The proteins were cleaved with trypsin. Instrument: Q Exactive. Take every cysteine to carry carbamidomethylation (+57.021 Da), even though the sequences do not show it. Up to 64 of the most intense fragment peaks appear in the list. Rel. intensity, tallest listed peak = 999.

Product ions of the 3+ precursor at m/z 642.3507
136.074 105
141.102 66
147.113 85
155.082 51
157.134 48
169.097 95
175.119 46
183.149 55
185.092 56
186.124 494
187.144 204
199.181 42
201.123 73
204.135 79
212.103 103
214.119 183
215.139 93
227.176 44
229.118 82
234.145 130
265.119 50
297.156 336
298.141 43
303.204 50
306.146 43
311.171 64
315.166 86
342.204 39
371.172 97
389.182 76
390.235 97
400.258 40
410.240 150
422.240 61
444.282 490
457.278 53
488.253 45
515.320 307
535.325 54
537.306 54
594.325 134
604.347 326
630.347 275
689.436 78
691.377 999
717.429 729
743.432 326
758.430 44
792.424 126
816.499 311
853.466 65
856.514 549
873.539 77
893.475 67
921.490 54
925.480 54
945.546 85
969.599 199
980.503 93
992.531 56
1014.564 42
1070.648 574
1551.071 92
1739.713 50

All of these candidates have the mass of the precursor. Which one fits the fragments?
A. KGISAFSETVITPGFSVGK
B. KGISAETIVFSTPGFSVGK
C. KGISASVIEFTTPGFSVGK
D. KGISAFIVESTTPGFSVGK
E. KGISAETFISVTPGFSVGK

Option D.

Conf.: 99%
Explained peaks:
* 141.10 = b3-18^2
* 147.11 = y1
* 155.08 = internal PG
* 169.10 = b2-17
* 186.12 = b2
* 201.12 = internal IS
* 204.14 = y2
* 229.12 = internal VE
* 303.20 = y3
* 306.15 = internal SAF
* 342.20 = internal IVE
* 389.18 = internal PGFS
* 390.24 = y4
* 457.28 = b5
* 488.25 = internal PGFSV
* 537.31 = y5
* 594.33 = y6
* 604.35 = b6
* 689.44 = a7
* 691.38 = y7
* 717.43 = b7
* 792.42 = y8
* 816.50 = b8
* 893.48 = y9
* 945.55 = b9
* 980.50 = y10
* 1014.56 = b10-18